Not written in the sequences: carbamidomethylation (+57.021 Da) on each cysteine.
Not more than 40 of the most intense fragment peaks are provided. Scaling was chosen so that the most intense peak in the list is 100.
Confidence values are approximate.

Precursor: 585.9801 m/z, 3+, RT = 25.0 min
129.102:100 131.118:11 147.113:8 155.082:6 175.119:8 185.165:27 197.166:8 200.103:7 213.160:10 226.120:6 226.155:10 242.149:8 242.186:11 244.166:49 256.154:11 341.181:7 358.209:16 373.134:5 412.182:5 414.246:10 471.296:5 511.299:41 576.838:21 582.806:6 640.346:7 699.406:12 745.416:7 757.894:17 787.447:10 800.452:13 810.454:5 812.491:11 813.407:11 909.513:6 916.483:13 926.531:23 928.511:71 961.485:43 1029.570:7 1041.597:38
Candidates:
* LQNEELIEGKQDALR: fairly high
Formula: C74H126N22O27 | Precursor error: +1.2 ppm | Explained intensity: 11% | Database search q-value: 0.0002
Fragment annotation:
175.119 → y1
242.149 → b2
757.894 → y13++
787.447 → y7
813.407 → y14-NH3++
916.483 → y8
1029.570 → y9

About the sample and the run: Protease: trypsin. Fragmentation by HCD; spectra measured on LTQ Orbitrap Elite.